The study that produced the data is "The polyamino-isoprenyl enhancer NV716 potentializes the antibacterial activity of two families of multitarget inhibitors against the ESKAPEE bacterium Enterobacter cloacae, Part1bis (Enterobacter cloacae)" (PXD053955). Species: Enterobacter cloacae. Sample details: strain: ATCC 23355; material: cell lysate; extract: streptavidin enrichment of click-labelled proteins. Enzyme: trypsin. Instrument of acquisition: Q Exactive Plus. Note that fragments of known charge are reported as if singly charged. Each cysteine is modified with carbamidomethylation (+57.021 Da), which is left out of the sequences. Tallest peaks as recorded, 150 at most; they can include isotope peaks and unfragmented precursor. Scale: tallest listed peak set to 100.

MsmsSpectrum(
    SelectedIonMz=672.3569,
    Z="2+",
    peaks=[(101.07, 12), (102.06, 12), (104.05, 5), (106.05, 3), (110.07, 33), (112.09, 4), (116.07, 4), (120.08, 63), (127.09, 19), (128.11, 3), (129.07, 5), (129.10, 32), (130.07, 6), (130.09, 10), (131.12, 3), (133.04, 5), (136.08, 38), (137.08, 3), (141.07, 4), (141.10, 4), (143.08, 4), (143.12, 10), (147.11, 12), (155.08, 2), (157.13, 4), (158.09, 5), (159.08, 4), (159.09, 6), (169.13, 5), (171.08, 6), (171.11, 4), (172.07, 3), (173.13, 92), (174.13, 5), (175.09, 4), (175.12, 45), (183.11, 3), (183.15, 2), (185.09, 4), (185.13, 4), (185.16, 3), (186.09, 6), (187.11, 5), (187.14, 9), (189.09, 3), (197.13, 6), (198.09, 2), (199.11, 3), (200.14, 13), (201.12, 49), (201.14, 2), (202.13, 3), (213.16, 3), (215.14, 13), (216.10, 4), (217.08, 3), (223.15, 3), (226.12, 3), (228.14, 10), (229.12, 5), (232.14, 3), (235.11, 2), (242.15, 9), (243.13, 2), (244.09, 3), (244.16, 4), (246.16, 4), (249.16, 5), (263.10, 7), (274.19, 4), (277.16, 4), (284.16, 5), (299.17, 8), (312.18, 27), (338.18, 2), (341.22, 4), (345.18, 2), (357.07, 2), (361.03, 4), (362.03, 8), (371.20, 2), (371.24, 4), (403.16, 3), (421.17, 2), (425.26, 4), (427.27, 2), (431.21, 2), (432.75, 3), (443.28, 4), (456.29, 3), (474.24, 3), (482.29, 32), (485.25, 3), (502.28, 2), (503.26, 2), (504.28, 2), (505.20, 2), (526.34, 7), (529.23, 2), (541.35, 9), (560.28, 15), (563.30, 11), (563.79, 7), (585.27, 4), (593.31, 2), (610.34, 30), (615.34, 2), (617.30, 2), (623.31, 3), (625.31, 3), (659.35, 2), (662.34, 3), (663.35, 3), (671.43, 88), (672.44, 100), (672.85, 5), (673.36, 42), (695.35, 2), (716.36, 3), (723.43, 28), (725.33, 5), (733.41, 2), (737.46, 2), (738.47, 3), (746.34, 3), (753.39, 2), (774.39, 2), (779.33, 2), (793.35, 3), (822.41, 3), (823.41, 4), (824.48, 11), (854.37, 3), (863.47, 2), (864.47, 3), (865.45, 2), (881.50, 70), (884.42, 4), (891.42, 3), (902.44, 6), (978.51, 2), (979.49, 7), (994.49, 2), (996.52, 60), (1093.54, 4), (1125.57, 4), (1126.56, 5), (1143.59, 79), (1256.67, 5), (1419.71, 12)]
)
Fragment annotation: 175.12 is y1, 312.18 is y2, 482.29 is y4, 610.34 is y5, 723.43 is y6, 824.48 is y7, 881.50 is y8, 996.52 is y9, 1143.59 is y10, 1256.67 is y11, 201.12 is b2, 158.09 is y1-NH3, 864.47 is y8-NH3, 978.51 is y9-H2O, 1126.56 is y10-NH3, 563.30 is y10-H2O(2+), 563.79 is y10-NH3(2+), 183.11 is b2-H2O, 716.36 is b7-H2O, 173.13 is a2, 663.35 is parent-H2O(2+), 141.07 is int GT-H2O, 143.12 is int GI-CO, 159.08 is int GT, 171.11 is int GI, 186.09 is int QG, 187.14 is int TL-CO, 197.13 is int TL-H2O, 215.14 is int TL, 235.11 is int FD-CO, 242.15 is int LQ, 263.10 is int FD, 299.17 is int LQG, 421.17 is int FDGT, 101.07 is immonium Q, 110.07 is immonium H, 112.09 is immonium R-NH3, 120.08 is immonium F, 174.13 is a2+i, 202.13 is b2+i
ID: SLFDGTLQGIHR
Certainty: 0.99
Modifications: none | Molecular formula: C59H94N18O18 | Precursor error: -0.1 ppm | Bonds covered: 10 of 11 | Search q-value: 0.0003